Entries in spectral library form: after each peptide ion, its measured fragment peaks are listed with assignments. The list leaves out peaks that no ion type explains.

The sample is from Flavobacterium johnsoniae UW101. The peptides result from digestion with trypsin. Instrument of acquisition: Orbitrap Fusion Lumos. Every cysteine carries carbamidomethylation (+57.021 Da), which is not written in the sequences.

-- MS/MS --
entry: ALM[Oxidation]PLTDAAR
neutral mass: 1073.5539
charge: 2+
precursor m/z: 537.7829
# peak_mz | Int. | ion
743.4018 | 999 | y7
185.1276 | 154 | b2
413.7233 | 126 | y8-CH4SO++
533.2668 | 111 | y5
157.1325 | 98 | a2
505.7829 | 71 | parent-CH4SO++
890.4343 | 66 | y8
332.1636 | 59 | b3
826.4344 | 55 | y8-CH4SO
317.1931 | 54 | y3
175.1180 | 51 | y1
436.7174 | 50 | y8-H2O++
445.7211 | 50 | y8++
646.3509 | 39 | y6
268.1644 | 34 | b3-CH4SO
372.2063 | 34 | y7++
261.1263 | 29 | internal LM[Oxidation]
Chance of being right: 0.99

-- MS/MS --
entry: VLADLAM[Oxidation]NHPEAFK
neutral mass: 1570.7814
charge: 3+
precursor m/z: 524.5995
# peak_mz | Int. | ion
185.1643 | 999 | a2
591.3138 | 507 | y5
300.1552 | 340 | internal LAD
213.1587 | 313 | b2
648.3197 | 312 | y12-CH4SO++
147.1122 | 265 | y1
1060.4827 | 237 | y9
680.8198 | 232 | y12++ M+1
587.2866 | 229 | y10++
365.2188 | 205 | y3
680.3178 | 185 | y12++
989.4512 | 153 | y8
644.7991 | 133 | y11++
Chance of being right: 0.99

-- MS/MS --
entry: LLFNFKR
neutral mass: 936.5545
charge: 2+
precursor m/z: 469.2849
# peak_mz | Int. | ion
711.3940 | 999 | y5
199.1804 | 584 | a2
564.3259 | 325 | y4
824.4775 | 238 | y6
175.1189 | 228 | y1
356.2007 | 178 | y5++
227.1754 | 158 | b2
120.0804 | 141 | immonium F
694.3690 | 141 | y5-NH3
412.7427 | 139 | y6++
547.2989 | 123 | y4-NH3
262.1188 | 80 | internal FN
450.2830 | 75 | y3
233.1646 | 49 | internal LF-CO
261.1584 | 44 | internal LF
286.1867 | 39 | y2-NH3
Chance of being right: 0.99